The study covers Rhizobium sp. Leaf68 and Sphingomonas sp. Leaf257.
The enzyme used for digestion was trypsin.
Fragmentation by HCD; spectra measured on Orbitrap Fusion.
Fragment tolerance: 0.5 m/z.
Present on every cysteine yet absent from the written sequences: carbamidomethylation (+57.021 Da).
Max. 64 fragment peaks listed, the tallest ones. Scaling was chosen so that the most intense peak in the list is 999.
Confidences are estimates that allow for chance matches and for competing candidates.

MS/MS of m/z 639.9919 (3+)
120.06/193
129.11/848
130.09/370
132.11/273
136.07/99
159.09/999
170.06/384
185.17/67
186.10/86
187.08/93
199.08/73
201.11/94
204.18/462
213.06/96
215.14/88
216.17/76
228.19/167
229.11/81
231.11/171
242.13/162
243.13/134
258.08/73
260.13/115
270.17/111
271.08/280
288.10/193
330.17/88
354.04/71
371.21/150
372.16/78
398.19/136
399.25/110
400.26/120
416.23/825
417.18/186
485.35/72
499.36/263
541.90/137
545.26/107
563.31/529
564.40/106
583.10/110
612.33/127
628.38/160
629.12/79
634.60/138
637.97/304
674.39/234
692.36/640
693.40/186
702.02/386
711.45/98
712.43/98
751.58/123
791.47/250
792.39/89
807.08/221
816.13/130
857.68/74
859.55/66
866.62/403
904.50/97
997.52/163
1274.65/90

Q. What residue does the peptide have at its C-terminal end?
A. Lysine (K)

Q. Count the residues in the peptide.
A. The peptide is 17 residues long.

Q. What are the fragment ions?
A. 159.09 -> Imm-W, 129.11 -> y1-H2O, 416.23 -> y4, 692.36 -> y6, 563.31 -> y5, 204.18 -> y2, 866.62 -> y16²⁺, 702.02 -> y13²⁺, 637.97 -> y12²⁺, 791.47 -> y7, 674.39 -> y6-H2O, 807.08 -> y15-H2O²⁺, 288.10 -> b2, 120.06 -> Imm-F, 693.40 -> y6 13C, 997.52 -> b9-NH3, 371.21 -> b6²⁺, 398.19 -> y4-H2O, 816.13 -> y15²⁺, 751.58 -> y14²⁺, 260.13 -> a2, 270.17 -> b2-H2O, 545.26 -> y5-H2O, 904.50 -> y8, 187.08 -> y2-NH3, 1274.65 -> y12, 792.39 -> y7 13C, 186.10 -> y2-H2O

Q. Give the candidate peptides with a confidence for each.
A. WTEVKPGTDLVEFPDGK, 99%

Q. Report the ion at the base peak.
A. What appears at m/z 159.09 is Imm-W, namely the immonium ion of tryptophan.